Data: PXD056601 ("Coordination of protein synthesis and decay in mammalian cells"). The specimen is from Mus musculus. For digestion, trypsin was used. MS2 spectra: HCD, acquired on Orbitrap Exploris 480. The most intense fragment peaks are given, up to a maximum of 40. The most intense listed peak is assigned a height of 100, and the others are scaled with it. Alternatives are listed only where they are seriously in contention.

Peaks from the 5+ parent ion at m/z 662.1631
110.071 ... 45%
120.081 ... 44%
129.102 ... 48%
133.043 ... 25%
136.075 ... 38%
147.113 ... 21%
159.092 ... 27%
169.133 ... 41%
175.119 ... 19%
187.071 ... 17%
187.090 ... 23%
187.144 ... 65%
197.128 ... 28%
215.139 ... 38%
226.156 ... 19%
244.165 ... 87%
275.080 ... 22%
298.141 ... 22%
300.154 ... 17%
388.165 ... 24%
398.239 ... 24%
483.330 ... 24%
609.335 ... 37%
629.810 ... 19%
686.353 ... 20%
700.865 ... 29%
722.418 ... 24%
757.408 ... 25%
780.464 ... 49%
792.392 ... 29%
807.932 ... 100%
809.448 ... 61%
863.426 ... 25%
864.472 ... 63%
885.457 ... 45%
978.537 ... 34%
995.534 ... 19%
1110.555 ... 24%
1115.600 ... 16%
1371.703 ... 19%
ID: IKQLPAEIGELC(cam)NLITLDVAHNQLEHLPK
Match confidence: 0.90
Mods: carbamidomethylation on C12 | Molecular formula: C147H244N40O44S | Error: -0.4 ppm | Share of listed intensity explained: 48% | Protein match: Leucine-rich repeat protein SHOC-2 (Shoc2, O88520) | Protein positions: 227-255 | Species: Mus musculus
Fragment assignments:
110.071 ... 45% (imm(H))
120.081 ... 44% (none)
129.102 ... 48% (y1-18)
133.043 ... 25% (imm(C(cam)))
136.075 ... 38% (none)
147.113 ... 21% (y1)
159.092 ... 27% (none)
169.133 ... 41% (none)
175.119 ... 19% (none)
187.071 ... 17% (none)
187.090 ... 23% (none)
187.144 ... 65% (none)
197.128 ... 28% (none)
215.139 ... 38% (none)
226.156 ... 19% (y2-18)
244.165 ... 87% (y2)
275.080 ... 22% (none)
298.141 ... 22% (PAE internal)
300.154 ... 17% (EIG internal)
388.165 ... 24% (LC(cam)N internal)
398.239 ... 24% (none)
483.330 ... 24% (b4)
609.335 ... 37% (none)
629.810 ... 19% (none)
686.353 ... 20% (none)
700.865 ... 29% (y12^2+)
722.418 ... 24% (none)
757.408 ... 25% (y13^2+)
780.464 ... 49% (b7)
792.392 ... 29% (none)
807.932 ... 100% (y14^2+)
809.448 ... 61% (none)
863.426 ... 25% (none)
864.472 ... 63% (y15^2+)
885.457 ... 45% (none)
978.537 ... 34% (y8)
995.534 ... 19% (none)
1110.555 ... 24% (none)
1115.600 ... 16% (y9)
1371.703 ... 19% (none)